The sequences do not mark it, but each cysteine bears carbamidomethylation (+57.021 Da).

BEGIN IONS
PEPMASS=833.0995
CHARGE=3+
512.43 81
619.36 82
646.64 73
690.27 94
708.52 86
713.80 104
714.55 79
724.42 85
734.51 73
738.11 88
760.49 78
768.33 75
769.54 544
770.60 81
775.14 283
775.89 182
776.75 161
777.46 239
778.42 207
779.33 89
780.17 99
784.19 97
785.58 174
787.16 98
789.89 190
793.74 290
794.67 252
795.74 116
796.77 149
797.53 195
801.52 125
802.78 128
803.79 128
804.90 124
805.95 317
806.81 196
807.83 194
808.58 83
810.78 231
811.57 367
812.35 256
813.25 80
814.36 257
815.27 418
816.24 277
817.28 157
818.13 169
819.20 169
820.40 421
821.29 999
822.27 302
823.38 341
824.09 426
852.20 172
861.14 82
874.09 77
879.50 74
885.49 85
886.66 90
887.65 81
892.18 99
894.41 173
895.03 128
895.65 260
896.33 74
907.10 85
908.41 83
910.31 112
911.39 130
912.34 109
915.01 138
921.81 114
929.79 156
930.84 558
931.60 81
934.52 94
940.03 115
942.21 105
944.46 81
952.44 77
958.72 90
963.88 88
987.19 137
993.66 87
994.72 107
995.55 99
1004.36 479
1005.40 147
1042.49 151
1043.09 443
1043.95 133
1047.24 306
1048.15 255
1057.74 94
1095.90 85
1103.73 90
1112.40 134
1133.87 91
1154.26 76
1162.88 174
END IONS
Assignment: TATESFASDP(ox)ILYRP(ox)VAVALDTK
How sure: 0.99
Mass error: +0.8 ppm
Share of listed intensity explained: 10%
Cleavages seen: 6 of 22
Species: Homo sapiens
Precursor neutral mass: 2496.277 Da
Order taken from the database: T1-S5, I11-K23
Ion assignments: y(13)(2+) at 738.11, y(15)(2+) at 852.20, y(16)(2+) at 895.65, b(9) at 910.31, y(17)(2+) at 930.84, y(18)(2+) at 1004.36, y(21)-H2O(2+) at 1154.26

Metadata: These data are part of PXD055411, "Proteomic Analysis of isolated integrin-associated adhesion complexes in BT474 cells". The biological material was derived from Homo sapiens. Isolated adhesion complexes digested to peptides; nanoACQUITY UPLC with 0.1% formic acid/acetonitrile gradient, LTQ-Orbitrap XL, Orbitrap MS at 30,000 resolution, top-12 ion trap MS/MS, dynamic exclusion. Fragment m/z values are accurate only to about 0.5.